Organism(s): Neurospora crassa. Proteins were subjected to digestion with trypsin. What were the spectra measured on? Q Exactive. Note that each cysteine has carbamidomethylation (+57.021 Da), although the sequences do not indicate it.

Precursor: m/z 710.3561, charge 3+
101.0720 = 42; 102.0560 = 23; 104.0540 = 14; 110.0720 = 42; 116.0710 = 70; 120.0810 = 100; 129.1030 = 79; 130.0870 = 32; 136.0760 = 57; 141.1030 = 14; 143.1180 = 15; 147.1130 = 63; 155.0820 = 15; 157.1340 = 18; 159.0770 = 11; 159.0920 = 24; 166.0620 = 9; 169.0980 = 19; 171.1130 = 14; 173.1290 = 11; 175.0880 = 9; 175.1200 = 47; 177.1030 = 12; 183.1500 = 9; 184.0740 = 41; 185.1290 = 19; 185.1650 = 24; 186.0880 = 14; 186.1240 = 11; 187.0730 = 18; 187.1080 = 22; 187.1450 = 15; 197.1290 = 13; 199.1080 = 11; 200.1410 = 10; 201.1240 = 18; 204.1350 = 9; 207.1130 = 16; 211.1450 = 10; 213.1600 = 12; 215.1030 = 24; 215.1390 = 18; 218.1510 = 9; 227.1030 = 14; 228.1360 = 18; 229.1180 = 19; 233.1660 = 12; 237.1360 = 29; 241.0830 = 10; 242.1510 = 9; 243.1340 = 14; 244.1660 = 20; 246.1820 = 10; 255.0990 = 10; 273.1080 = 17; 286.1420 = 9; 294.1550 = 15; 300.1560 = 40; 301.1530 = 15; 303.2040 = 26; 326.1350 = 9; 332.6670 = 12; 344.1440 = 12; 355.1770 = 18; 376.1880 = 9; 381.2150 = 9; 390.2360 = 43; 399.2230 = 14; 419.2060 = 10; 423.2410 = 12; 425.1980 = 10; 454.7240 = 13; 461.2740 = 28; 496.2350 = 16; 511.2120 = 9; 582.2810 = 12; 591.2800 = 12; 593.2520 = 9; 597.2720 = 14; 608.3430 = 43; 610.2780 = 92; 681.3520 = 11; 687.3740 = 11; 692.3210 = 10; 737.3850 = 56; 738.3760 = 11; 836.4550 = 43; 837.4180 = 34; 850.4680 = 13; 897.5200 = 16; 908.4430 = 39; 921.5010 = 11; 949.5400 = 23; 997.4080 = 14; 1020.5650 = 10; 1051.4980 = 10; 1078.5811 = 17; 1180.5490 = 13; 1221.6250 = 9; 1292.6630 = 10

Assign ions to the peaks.
101.0720 imm. Q, 102.0560 imm. E, 104.0540 imm. M, 110.0720 imm. H, 120.0810 imm. F, 129.1030 y_1-H2O, 130.0870 y_1-NH3, 147.1130 y_1, 159.0770 int AS, 185.1650 int LV-CO, 186.0880 int AN, 187.1080 y_4-NH3²⁺, 200.1410 int VQ-CO, 201.1240 int VE-CO, 213.1600 int LV, 215.1030 int AE(me), 215.1390 int EL-CO, 228.1360 int VQ, 229.1180 int VE, 237.1360 b_2, 243.1340 int EL, 246.1820 y_2, 255.0990 int E(me)E-H2O, 273.1080 int E(me)E, 294.1550 b_3, 303.2040 y_3, 326.1350 int AE(me)E-H2O, 344.1440 int AE(me)E, 355.1770 b_7²⁺, 376.1880 int VEF, 390.2360 y_4, 419.2060 b_8²⁺, 425.1980 b_4, 454.7240 b_9²⁺, 461.2740 y_5, 496.2350 b_5, 582.2810 a_6, 593.2520 b_6-NH3, 608.3430 y_6, 610.2780 b_6, 692.3210 b_7-NH3, 737.3850 y_7, 836.4550 y_8, 908.4430 b_9, 949.5400 y_9, 1051.4980 b_10, 1078.5811 y_10, 1180.5490 b_11

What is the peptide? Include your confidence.
#1 VHGMANVQAE(me)ELVEFASGVK	90%

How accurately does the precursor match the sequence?
Taking 710.3614 as the calculated m/z, the error equals -7.4 ppm.

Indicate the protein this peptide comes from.
ATP synthase subunit alpha, mitochondrial (atp-1, P37211), residues 82 to 101.